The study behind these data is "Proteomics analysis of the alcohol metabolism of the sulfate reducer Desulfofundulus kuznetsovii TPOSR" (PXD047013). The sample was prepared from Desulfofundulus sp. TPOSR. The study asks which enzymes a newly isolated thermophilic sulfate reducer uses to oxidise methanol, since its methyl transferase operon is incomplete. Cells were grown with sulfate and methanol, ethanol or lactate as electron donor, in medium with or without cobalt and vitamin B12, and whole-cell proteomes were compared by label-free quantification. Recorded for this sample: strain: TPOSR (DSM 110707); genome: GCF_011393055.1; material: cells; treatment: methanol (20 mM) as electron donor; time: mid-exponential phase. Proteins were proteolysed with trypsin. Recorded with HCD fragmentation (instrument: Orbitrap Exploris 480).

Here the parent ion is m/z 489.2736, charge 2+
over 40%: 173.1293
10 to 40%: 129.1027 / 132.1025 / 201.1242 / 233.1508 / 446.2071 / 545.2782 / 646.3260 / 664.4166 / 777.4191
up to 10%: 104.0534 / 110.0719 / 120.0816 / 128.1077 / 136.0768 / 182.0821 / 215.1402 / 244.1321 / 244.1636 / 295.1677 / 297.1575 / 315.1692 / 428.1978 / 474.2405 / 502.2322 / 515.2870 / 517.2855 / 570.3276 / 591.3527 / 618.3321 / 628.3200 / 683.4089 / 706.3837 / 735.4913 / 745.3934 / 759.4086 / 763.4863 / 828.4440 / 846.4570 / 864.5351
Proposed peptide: SIADKMVTL
Certainty: 0.99
Lower-ranked matches: none found
Molecular formula: C42H76N10O14S
Precursor error: +6.5 ppm
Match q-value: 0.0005
Termini: one end was not made by the enzyme
Order not shown by the fragments: S1-I2
Identified fragments:
104.05	imm(M)
132.10	y1
173.13	a2
201.12	b2
215.14	y2-H2O
233.15	y2
244.13	int. DK
244.16	a3
315.17	int. ADK
446.21	int. ADKM
474.24	int. DKMV
515.29	b5
591.35	y5
618.33	a6
628.32	b6-H2O
646.33	b6
706.38	y6
745.39	b7
759.41	y7-H2O
777.42	y7